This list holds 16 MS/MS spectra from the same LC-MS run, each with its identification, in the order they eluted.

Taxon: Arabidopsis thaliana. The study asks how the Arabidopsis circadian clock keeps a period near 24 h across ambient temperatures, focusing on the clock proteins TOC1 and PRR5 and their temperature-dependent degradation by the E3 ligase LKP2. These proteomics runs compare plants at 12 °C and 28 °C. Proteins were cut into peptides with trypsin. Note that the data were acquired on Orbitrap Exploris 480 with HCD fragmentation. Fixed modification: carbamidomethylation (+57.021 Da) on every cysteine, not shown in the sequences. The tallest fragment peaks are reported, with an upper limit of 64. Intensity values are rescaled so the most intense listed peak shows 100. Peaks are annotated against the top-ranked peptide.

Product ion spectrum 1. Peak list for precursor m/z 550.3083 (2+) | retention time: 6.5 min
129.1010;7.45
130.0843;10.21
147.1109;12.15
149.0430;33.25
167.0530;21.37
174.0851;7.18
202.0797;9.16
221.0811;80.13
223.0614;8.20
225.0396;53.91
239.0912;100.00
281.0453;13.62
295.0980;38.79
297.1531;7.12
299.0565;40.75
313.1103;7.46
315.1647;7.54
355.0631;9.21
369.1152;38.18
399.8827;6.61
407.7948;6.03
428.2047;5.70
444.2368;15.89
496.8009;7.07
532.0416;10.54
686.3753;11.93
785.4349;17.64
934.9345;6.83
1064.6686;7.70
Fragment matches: 147.1109 -> y1, 444.2368 -> y4, 686.3753 -> y6, 785.4349 -> y7, 202.0797 -> b2, 315.1647 -> b3, 129.1010 -> y1-H2O, 130.0843 -> y1-NH3, 297.1531 -> b3-H2O, 174.0851 -> a2
Candidates, best first:
1. NSLVNKPAEK	fairly high, 90%
Mods: none
Precursor error: -1.2 ppm
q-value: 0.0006

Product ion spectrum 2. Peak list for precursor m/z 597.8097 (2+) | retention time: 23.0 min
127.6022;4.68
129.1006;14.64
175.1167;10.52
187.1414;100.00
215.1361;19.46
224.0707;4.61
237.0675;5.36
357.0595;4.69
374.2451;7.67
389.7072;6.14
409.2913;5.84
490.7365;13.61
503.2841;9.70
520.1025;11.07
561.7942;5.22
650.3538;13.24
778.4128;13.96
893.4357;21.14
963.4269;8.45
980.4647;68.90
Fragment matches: 175.1167 -> y1, 374.2451 -> y3, 503.2841 -> y4, 650.3538 -> y5, 778.4128 -> y6, 389.7072 -> y6^2, 893.4357 -> y7, 980.4647 -> y8, 490.7365 -> y8^2, 215.1361 -> b2, 187.1414 -> a2
Candidates, best first:
1. TLSDQFEAKR	high, 99%
Mods: none
Precursor error: +0.7 ppm
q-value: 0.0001

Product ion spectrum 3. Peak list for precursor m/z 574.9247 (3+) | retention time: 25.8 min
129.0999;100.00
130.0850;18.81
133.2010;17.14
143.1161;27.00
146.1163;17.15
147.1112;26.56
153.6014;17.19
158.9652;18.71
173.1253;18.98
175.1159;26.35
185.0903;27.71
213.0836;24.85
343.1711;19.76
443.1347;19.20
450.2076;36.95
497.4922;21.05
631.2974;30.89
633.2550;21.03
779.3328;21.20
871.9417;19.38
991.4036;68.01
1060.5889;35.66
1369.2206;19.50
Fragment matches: 175.1159 -> y1, 450.2076 -> y4, 779.3328 -> y7, 991.4036 -> y9, 631.2974 -> b6, 443.1347 -> int PDDD
Candidates, best first:
1. SKDSNVTPDDDVSGMR	fairly high, 90%
Mods: none
Precursor error: -0.2 ppm
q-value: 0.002

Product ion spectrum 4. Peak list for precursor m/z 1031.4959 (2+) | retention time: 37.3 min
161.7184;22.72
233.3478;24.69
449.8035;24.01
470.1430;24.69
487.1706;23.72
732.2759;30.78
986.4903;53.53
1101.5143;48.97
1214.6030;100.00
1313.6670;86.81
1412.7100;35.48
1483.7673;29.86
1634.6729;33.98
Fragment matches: 986.4903 -> y9, 1101.5143 -> y10, 1214.6030 -> y11, 1313.6670 -> y12, 1483.7673 -> y14, 732.2759 -> b7-NH3
Candidates, best first:
1. YDDNAAVVIDQEGNPKGTR	fairly high, 90%
Mods: none
Precursor error: +0.5 ppm
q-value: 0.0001
Protein match: Large ribosomal subunit protein uL14c (rpl14, P56792)
Residues: 79-97

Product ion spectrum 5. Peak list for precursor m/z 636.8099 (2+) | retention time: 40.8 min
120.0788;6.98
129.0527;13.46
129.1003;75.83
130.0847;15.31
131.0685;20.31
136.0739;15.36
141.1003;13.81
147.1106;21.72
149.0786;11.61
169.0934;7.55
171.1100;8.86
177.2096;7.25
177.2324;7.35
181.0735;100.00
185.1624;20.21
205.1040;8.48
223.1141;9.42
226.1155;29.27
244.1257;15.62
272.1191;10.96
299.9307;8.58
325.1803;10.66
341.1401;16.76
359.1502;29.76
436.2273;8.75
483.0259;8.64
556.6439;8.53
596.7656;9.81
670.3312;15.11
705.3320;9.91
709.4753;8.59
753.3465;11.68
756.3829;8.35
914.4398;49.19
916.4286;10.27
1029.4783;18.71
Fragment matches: 147.1106 -> y1, 670.3312 -> y6, 1029.4783 -> y9, 244.1257 -> b2, 359.1502 -> b3, 129.1003 -> y1-H2O, 130.0847 -> y1-NH3, 226.1155 -> b2-H2O, 341.1401 -> b3-H2O, 120.0788 -> Imm-F
Candidates, best first:
1. DKDPFSFTSTK	fairly high, 90%
Mods: none
Precursor error: +1.5 ppm
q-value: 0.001

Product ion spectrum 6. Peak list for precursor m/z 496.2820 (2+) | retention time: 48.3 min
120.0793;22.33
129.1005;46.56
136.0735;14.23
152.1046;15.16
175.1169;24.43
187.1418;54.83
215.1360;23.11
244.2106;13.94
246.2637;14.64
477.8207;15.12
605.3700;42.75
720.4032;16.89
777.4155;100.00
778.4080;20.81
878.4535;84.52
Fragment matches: 175.1169 -> y1, 605.3700 -> y5, 777.4155 -> y7, 215.1360 -> b2, 187.1418 -> a2, 120.0793 -> Imm-F
Candidates, best first:
1. ITGDFVLAR	high, 99%
Mods: none
Precursor error: -0.4 ppm
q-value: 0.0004

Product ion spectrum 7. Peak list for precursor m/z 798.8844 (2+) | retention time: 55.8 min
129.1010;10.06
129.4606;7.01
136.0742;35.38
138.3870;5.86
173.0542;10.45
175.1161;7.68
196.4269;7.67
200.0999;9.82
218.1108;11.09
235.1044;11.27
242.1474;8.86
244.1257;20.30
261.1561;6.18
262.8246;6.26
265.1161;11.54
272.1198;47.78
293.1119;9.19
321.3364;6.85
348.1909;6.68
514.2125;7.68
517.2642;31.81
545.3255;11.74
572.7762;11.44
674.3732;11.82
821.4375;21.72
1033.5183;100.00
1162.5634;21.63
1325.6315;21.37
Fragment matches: 175.1161 -> y1, 545.3255 -> y4, 674.3732 -> y5, 821.4375 -> y6, 1033.5183 -> y8, 517.2642 -> y8^2, 1162.5634 -> y9, 1325.6315 -> y10, 173.0542 -> b2, 272.1198 -> b3, 572.7762 -> y9-H2O^2, 244.1257 -> a3, 265.1161 -> int YE-CO, 293.1119 -> int YE, 136.0742 -> Imm-Y
Candidates, best first:
1. DGVYEPDFEKLER	high, 99%
Mods: none
Precursor error: +4.7 ppm
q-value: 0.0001

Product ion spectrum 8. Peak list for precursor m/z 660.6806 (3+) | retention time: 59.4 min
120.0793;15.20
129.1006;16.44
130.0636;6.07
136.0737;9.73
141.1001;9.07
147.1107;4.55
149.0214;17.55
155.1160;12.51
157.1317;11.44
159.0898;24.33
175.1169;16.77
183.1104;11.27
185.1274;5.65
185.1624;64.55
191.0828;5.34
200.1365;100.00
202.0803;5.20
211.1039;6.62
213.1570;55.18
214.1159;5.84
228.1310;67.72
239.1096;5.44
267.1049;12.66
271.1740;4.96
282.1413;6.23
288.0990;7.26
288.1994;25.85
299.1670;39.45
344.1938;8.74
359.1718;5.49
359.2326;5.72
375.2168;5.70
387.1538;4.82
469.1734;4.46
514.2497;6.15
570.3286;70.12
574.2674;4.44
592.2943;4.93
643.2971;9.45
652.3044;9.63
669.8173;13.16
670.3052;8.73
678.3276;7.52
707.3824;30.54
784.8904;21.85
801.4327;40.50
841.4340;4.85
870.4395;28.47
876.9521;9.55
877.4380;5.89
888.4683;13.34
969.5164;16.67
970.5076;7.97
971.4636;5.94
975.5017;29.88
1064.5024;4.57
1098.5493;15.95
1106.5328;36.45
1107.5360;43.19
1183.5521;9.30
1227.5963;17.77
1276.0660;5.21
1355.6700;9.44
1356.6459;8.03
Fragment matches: 175.1169 -> y1, 288.1994 -> y2, 359.2326 -> y3, 570.3286 -> y5, 707.3824 -> y6, 870.4395 -> y7, 969.5164 -> y8, 1098.5493 -> y9, 1227.5963 -> y10, 1355.6700 -> y11, 678.3276 -> y11^2, 784.8904 -> y14^2, 841.4340 -> y15^2, 876.9521 -> y16^2, 228.1310 -> b2, 299.1670 -> b3, 669.8173 -> y11-NH3^2, 211.1039 -> b2-NH3, 282.1413 -> b3-NH3, 200.1365 -> a2, 271.1740 -> a3, 157.1317 -> int IA-CO, 185.1274 -> int IA, 214.1159 -> int GGV, 136.0737 -> Imm-Y
Candidates, best first:
1. NIAIGGVQEEVYHPNALR	high, 99%
Mods: none
Precursor error: -1.3 ppm
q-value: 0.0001
Protein match: Aquaporin TIP1-2 (TIP1-2, Q41963)
Residues: 5-22
Probably co-isolated: VIMSSPLSTDLR/2 at m/z 659.85, with 213.1570 -> b2, 344.1938 -> b3, 801.4327 -> y7, 888.4683 -> y8, 975.5017 -> y9, 1106.5328 -> y10

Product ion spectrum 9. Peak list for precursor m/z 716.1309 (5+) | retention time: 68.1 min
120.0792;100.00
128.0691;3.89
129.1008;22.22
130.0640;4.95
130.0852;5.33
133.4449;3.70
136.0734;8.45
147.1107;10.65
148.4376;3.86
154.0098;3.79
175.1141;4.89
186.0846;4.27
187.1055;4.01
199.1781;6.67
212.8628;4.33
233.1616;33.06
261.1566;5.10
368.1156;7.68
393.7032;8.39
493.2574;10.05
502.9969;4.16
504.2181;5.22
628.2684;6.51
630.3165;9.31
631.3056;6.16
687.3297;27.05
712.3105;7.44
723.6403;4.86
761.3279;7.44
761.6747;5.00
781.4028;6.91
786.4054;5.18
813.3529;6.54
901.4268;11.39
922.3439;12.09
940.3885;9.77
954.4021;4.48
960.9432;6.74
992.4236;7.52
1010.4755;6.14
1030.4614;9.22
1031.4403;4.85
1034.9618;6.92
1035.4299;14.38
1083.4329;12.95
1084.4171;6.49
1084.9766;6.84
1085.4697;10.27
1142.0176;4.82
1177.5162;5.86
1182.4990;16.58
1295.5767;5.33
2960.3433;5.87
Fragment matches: 147.1107 -> y1, 493.2574 -> y5, 630.3165 -> y6, 687.3297 -> y7, 786.4054 -> y8, 393.7032 -> y8^2, 901.4268 -> y9, 1030.4614 -> y10, 1177.5162 -> y11, 1084.9766 -> y21^2, 723.6403 -> y21^3, 261.1566 -> b2, 628.2684 -> b5, 954.4021 -> b9, 1083.4329 -> b10, 1182.4990 -> b11, 1295.5767 -> b12, 129.1008 -> y1-H2O, 130.0852 -> y1-NH3, 233.1616 -> a2, 368.1156 -> int DDH, 120.0792 -> Imm-F, 1085.4697 -> y21^2 iso1
Candidates, best first:
1. FLDDHPGGDEVILTSTGKDATDDFEDVGHSSTAK	fairly high, 90%
Mods: none
Precursor error: +0.1 ppm
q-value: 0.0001
Protein match: Cytochrome B5 isoform D (CYTB5-D, Q9ZWT2)
Residues: 36-69

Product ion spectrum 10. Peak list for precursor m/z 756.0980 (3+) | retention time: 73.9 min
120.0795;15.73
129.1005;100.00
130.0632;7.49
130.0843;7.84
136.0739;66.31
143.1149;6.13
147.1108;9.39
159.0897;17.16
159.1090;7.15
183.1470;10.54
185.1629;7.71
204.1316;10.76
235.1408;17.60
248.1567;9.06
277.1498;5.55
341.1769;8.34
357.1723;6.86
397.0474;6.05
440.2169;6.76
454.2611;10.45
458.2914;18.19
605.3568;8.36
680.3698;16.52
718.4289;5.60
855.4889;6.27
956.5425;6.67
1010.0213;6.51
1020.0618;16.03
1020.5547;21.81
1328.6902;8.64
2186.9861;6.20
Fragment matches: 147.1108 -> y1, 248.1567 -> y2, 458.2914 -> y4, 605.3568 -> y5, 855.4889 -> y7, 956.5425 -> y8, 680.3698 -> y18^3, 129.1005 -> y1-H2O, 130.0843 -> y1-NH3, 1020.5547 -> b9-NH3, 341.1769 -> int PDK, 357.1723 -> int LDQ, 454.2611 -> int PDKL, 120.0795 -> Imm-F
Candidates, best first:
1. KVPDKLLDQSSVTHLFPITK	fairly high, 90%
Mods: none
Precursor error: -0.5 ppm
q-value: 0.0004

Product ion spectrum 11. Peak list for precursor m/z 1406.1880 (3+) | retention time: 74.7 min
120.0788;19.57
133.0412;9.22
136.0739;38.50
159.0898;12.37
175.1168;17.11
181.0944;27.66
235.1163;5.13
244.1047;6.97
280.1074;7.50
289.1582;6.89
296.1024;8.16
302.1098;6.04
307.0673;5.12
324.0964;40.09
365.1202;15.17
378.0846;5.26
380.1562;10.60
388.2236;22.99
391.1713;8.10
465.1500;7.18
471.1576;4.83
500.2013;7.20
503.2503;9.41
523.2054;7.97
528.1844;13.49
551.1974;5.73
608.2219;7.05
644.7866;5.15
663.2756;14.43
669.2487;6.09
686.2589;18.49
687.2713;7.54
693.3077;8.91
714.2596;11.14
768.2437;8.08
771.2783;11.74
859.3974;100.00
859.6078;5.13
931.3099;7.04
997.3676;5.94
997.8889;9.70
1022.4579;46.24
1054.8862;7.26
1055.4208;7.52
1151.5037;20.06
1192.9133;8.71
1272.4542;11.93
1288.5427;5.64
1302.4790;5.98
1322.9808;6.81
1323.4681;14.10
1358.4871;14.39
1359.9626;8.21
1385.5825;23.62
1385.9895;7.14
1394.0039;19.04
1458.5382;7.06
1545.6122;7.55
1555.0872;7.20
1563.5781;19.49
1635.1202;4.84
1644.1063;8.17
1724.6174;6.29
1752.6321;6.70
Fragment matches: 175.1168 -> y1, 289.1582 -> y2, 388.2236 -> y3, 503.2503 -> y4, 663.2756 -> y5, 859.3974 -> y7, 1022.4579 -> y8, 1151.5037 -> y9, 1288.5427 -> y10, 644.7866 -> y10^2, 693.3077 -> y11^2, 1054.8862 -> y17^2, 1272.4542 -> y20^2, 1322.9808 -> y21^2, 1358.4871 -> y22^2, 1394.0039 -> y23^2, 1458.5382 -> y24^2, 1563.5781 -> y26^2, 324.0964 -> b2, 471.1576 -> b3, 528.1844 -> b4, 714.2596 -> b5, 771.2783 -> b6, 931.3099 -> b7, 1555.0872 -> y26-NH3^2, 296.1024 -> a2, 235.1163 -> int PH, 244.1047 -> int GW, 365.1202 -> int CFG, 378.0846 -> int GCC, 391.1713 -> int FGW, 551.1974 -> int CFGW, 120.0788 -> Imm-F, 133.0412 -> Imm-C(cam), 136.0739 -> Imm-Y, 159.0898 -> Imm-W
Candidates, best first:
1. YCFGWGCCPLEAATCCDDNSSCCPHEYPVCDVNR	high, 99%
Mods: only the fixed ones
Precursor error: -1.9 ppm
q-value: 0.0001

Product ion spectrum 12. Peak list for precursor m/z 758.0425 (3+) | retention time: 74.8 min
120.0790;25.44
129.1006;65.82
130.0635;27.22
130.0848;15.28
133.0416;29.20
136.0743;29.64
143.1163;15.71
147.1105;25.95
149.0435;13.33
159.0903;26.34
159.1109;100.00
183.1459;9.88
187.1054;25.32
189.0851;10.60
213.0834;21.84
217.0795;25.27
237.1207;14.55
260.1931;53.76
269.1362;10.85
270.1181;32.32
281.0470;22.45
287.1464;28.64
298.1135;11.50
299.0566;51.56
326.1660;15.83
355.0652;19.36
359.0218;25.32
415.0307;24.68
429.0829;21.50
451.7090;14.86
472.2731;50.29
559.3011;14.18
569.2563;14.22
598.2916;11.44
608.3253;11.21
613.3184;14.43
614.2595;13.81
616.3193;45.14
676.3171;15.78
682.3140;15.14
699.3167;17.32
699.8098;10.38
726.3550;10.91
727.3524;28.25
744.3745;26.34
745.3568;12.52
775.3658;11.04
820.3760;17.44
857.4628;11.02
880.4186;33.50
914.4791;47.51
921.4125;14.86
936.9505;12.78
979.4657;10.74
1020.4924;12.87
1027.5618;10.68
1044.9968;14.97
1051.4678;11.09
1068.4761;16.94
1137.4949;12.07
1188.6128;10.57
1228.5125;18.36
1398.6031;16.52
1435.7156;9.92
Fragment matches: 147.1105 -> y1, 260.1931 -> y2, 472.2731 -> y4, 559.3011 -> y5, 616.3193 -> y6, 744.3745 -> y7, 857.4628 -> y8, 914.4791 -> y9, 1027.5618 -> y10, 1435.7156 -> y13, 979.4657 -> y18^2, 129.1006 -> y1-H2O, 130.0848 -> y1-NH3, 727.3524 -> y7-NH3, 298.1135 -> b2-NH3, 682.3140 -> b6-H2O, 921.4125 -> b8-NH3, 1068.4761 -> b9-NH3, 1228.5125 -> b10-NH3, 614.2595 -> b10-H2O^2, 1398.6031 -> b12-NH3, 699.3167 -> b12-H2O^2, 699.8098 -> b12-NH3^2, 287.1464 -> a2, 326.1660 -> int PDL, 120.0790 -> Imm-F, 133.0416 -> Imm-C(cam), 159.0903 -> Imm-W
Candidates, best first:
1. QWGSQLHTFCIGLQGSPDLK	high, 99%
Mods: only the fixed ones
Precursor error: -2.2 ppm
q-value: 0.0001

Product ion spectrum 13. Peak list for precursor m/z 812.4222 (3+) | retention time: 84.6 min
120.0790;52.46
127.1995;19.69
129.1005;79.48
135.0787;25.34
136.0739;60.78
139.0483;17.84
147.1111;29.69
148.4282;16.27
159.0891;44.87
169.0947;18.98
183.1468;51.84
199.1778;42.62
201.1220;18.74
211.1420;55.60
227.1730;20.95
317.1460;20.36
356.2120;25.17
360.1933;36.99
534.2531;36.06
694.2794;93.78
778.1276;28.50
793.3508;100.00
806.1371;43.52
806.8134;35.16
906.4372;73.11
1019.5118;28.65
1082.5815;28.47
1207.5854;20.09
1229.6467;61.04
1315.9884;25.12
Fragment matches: 360.1933 -> y4, 534.2531 -> y6, 694.2794 -> y7, 793.3508 -> y8, 906.4372 -> y9, 1019.5118 -> y10, 1229.6467 -> y12, 227.1730 -> b2, 356.2120 -> b3, 199.1778 -> a2, 183.1468 -> int LP-CO, 211.1420 -> int LP, 136.0739 -> Imm-Y
Candidates, best first:
1. LIEYATNQCLPLILVCSSGGAR	fairly high, 90%
Mods: only the fixed ones
Precursor error: +4.1 ppm
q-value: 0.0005
Protein match: Acetyl-coenzyme A carboxylase carboxyl transferase subunit beta, chloroplastic (accD, P56765)
Residues: 347-368

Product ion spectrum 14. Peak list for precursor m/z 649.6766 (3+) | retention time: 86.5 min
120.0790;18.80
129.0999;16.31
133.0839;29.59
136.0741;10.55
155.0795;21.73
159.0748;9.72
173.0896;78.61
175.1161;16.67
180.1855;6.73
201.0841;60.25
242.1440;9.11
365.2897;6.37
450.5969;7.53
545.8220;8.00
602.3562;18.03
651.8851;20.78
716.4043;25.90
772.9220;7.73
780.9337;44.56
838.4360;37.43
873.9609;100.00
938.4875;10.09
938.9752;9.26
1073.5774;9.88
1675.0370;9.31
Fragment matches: 175.1161 -> y1, 545.8220 -> y8^2, 602.3562 -> y9^2, 651.8851 -> y10^2, 716.4043 -> y11^2, 780.9337 -> y12^2, 838.4360 -> y13^2, 873.9609 -> y14^2, 938.4875 -> y15^2, 201.0841 -> b2, 1073.5774 -> y8-NH3, 173.0896 -> a2, 136.0741 -> Imm-Y
Candidates, best first:
1. AEADEEVLQILELYRR	fairly high, 90%
Mods: none
Precursor error: -1.5 ppm
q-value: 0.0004

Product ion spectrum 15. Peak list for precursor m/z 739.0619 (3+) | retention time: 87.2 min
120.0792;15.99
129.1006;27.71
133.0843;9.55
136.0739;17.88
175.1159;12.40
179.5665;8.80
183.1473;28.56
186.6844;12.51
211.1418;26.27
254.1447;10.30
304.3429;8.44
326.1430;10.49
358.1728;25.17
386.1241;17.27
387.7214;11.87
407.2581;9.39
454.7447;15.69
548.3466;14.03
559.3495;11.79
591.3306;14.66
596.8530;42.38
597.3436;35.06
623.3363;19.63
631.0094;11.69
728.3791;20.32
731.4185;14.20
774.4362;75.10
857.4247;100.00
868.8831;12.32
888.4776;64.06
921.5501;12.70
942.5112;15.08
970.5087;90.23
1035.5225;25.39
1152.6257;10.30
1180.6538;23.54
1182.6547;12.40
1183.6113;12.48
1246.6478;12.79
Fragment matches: 175.1159 -> y1, 548.3466 -> y4, 774.4362 -> y6, 387.7214 -> y6^2, 888.4776 -> y7, 1035.5225 -> y8, 623.3363 -> y10^2, 728.3791 -> b6, 857.4247 -> b7, 970.5087 -> b8, 1180.6538 -> b10, 591.3306 -> y10-CH4SO^2, 942.5112 -> a8, 183.1473 -> int LP-CO, 211.1418 -> int LP, 358.1728 -> int PLM(ox), 120.0792 -> Imm-F
Candidates, best first:
1. ELRESIELPLM(ox)NPELFLR	fairly high, 90%
Mods: oxidation on M11
Precursor error: -3.6 ppm
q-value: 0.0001

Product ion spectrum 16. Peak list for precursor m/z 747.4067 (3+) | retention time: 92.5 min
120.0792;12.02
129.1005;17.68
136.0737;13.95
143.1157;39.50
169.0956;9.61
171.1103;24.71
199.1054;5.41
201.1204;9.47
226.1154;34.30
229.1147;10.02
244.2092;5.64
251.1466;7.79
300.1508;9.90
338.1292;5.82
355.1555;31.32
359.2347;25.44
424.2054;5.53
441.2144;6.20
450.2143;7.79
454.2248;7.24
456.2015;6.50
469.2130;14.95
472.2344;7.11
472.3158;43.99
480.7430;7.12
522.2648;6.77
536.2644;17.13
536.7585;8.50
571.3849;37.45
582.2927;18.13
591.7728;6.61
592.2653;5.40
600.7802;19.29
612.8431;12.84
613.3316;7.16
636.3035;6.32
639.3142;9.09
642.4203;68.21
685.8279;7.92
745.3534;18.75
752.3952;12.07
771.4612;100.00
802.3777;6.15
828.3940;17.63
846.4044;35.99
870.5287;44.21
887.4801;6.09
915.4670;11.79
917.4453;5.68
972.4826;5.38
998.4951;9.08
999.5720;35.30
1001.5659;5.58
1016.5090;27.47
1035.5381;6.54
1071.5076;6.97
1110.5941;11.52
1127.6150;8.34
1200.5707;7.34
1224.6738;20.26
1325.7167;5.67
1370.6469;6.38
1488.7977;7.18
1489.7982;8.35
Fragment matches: 359.2347 -> y3, 472.3158 -> y4, 571.3849 -> y5, 642.4203 -> y6, 771.4612 -> y7, 870.5287 -> y8, 999.5720 -> y9, 1127.6150 -> y10, 1224.6738 -> y11, 612.8431 -> y11^2, 1325.7167 -> y12, 1488.7977 -> y13, 1035.5381 -> y18^2, 171.1103 -> b2, 639.3142 -> b6, 752.3952 -> b7, 915.4670 -> b8, 1016.5090 -> b9, 1370.6469 -> b12, 685.8279 -> b12^2, 1110.5941 -> y10-NH3, 998.4951 -> b9-H2O, 143.1157 -> a2, 169.0956 -> int AP, 199.1054 -> int TP, 201.1204 -> int EV-CO, 226.1154 -> int PQ, 229.1147 -> int EV, 251.1466 -> int HL, 300.1508 -> int VEA, 355.1555 -> int PQE, 454.2248 -> int PQEV, 456.2015 -> int TPQE, 469.2130 -> int PAYH, 582.2927 -> int PAYHL, 745.3534 -> int PAYHLY, 136.0737 -> Imm-Y, 1489.7982 -> y13 iso1
Candidates, best first:
1. VAPAYHLYTPQEVEAVIARL	high, 99%
Mods: none
Precursor error: -0.8 ppm
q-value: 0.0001